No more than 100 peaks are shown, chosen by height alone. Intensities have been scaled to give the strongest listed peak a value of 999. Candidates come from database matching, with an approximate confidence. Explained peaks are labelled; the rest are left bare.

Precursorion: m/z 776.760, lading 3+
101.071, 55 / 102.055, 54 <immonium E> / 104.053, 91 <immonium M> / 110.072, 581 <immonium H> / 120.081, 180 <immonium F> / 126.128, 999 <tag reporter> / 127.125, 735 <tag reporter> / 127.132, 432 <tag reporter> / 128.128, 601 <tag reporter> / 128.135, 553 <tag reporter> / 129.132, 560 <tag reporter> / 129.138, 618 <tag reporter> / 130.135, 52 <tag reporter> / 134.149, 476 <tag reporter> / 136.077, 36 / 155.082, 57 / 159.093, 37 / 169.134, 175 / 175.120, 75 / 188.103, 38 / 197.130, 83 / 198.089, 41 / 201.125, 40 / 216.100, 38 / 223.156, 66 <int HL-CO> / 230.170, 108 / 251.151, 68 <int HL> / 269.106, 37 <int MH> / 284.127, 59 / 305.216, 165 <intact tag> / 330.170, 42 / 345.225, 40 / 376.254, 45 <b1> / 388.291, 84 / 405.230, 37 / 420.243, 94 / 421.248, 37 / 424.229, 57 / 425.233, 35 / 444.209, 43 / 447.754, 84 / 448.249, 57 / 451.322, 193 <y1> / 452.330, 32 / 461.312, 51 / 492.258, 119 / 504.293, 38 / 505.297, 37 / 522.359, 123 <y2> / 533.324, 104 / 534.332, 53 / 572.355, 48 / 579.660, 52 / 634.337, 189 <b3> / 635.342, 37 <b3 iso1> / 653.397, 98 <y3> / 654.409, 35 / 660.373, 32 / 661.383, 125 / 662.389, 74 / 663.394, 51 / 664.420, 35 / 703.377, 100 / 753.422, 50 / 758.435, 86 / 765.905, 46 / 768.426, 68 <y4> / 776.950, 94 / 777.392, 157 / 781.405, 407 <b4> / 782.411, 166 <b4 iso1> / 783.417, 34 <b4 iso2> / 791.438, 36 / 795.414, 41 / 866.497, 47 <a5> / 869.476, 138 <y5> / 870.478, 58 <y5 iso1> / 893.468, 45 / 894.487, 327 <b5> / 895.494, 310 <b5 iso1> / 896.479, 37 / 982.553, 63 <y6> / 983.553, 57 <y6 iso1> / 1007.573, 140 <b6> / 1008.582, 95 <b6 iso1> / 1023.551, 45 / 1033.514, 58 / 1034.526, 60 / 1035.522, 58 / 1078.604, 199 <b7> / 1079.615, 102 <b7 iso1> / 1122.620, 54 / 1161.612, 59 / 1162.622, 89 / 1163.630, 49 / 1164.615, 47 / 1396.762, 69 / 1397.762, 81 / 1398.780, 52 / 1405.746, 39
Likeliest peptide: (tmtpro)-AEEFILAMHLTDMAK(tmtpro) (almost certain)
Chemical formula: C92[13C]14H172N20[15N]4O29S2; Calculated monoisotopic mass: 2327.2515 Da; Cleavages seen: 12 of 14; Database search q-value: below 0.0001; Neutral mass: 2327.258 Da

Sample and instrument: The sample under study is from Mus musculus. Recorded for this sample: material: medial prefrontal cortex. The digestion used trypsin. Instrument | Orbitrap Fusion Lumos.